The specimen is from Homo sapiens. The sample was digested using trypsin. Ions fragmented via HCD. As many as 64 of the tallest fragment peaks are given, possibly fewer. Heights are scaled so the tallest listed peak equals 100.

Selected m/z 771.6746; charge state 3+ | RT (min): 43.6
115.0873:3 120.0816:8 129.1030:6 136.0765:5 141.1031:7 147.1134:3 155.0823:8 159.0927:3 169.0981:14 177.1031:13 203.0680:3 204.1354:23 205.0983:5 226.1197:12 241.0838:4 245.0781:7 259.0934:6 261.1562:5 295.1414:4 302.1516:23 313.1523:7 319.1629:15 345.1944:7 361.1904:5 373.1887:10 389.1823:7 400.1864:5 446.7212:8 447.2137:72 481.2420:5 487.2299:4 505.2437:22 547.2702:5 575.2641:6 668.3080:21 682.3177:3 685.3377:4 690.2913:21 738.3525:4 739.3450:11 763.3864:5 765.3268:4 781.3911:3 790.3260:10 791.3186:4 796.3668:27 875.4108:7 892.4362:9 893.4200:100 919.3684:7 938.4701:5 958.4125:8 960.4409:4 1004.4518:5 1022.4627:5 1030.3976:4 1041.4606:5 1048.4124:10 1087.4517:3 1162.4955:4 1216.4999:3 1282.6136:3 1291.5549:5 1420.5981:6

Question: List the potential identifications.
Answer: {"GFPAPSQSSTSDEEPGAYWN(+0.98)GK": "near certain, 99%"}

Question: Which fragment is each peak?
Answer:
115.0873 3 unknown
120.0816 8 imm. F
129.1030 6 y1-18
136.0765 5 imm. Y
141.1031 7 internal-PA-28
147.1134 3 y1
155.0823 8 internal-PG
159.0927 3 imm. W
169.0981 14 internal-PA
177.1031 13 a2
203.0680 3 internal-SD
204.1354 23 y2
205.0983 5 b2
226.1197 12 internal-PGA
241.0838 4 internal-EE-18
245.0781 7 internal-DE
259.0934 6 internal-EE
261.1562 5 unknown
295.1414 4 internal-PSQ-18
302.1516 23 b3
313.1523 7 internal-PSQ
319.1629 15 y3
345.1944 7 a4
361.1904 5 unknown
373.1887 10 b4
389.1823 7 internal-PGAY
400.1864 5 internal-PSQS
446.7212 8 unknown
447.2137 72 y8^2
481.2420 5 internal-PAPSQ
487.2299 4 y4-18
505.2437 22 y4
547.2702 5 unknown
575.2641 6 internal-PGAYW
668.3080 21 y5
682.3177 3 unknown
685.3377 4 b7
690.2913 21 internal-PGAYWN(+0.98)
738.3525 4 unknown
739.3450 11 y6
763.3864 5 unknown
765.3268 4 unknown
781.3911 3 unknown
790.3260 10 unknown
791.3186 4 unknown
796.3668 27 y7
875.4108 7 unknown
892.4362 9 unknown
893.4200 100 y8
919.3684 7 unknown
938.4701 5 unknown
958.4125 8 unknown
960.4409 4 b10
1004.4518 5 y9-18
1022.4627 5 y9
1030.3976 4 unknown
1041.4606 5 unknown
1048.4124 10 unknown
1087.4517 3 unknown
1162.4955 4 unknown
1216.4999 3 unknown
1282.6136 3 unknown
1291.5549 5 b13
1420.5981 6 b14

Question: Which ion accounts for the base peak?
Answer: What appears at m/z 893.4200 is y8, namely the last 8 residues (PGAYWNGK), charge 1+.

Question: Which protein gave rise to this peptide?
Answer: Cingulin (CGN, Q9P2M7), residues 110 to 131.

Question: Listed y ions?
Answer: y1, y2, y3, y4, y5, y6, y7, y8 and y9.